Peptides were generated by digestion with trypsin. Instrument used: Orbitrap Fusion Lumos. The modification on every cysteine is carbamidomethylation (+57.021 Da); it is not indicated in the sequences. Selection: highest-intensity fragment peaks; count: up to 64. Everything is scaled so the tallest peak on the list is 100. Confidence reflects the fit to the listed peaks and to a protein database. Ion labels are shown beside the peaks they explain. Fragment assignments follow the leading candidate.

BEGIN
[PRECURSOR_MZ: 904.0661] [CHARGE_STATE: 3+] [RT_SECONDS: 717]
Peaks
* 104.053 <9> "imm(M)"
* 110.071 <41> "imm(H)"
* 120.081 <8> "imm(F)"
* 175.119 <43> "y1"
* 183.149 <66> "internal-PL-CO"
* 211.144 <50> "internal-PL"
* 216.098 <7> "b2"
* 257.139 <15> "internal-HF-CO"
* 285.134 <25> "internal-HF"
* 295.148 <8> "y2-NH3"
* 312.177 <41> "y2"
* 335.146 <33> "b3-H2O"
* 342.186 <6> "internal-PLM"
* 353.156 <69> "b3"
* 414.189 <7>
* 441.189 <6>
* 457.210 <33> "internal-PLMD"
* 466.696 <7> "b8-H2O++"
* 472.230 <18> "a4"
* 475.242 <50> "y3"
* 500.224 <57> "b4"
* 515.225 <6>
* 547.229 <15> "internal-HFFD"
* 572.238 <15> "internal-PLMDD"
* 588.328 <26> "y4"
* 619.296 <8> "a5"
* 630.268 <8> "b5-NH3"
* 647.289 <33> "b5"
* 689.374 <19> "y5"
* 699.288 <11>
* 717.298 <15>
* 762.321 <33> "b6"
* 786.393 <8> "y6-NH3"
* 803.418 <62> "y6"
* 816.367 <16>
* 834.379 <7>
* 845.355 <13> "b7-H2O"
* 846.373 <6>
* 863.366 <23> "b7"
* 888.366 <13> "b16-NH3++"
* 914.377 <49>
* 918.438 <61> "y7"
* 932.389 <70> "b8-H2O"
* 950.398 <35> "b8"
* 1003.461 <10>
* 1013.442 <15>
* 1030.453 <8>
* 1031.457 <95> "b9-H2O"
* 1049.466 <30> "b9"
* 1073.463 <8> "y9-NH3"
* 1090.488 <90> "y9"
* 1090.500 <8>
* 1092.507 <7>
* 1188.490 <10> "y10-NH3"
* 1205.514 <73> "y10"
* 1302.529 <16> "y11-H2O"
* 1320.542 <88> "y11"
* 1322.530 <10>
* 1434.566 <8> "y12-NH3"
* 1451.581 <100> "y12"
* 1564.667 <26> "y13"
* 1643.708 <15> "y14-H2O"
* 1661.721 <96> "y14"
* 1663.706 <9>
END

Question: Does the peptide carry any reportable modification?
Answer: Modifications to report: none.

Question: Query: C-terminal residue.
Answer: Arginine, written R.

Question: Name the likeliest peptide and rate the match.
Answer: SQHFFDTSVPLMDDGDDNTLYHR
Conf.: 99%

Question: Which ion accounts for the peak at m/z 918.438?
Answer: The identity of the m/z 918.438 peak is y7: the last 7 residues (DNTLYHR), charge 1+.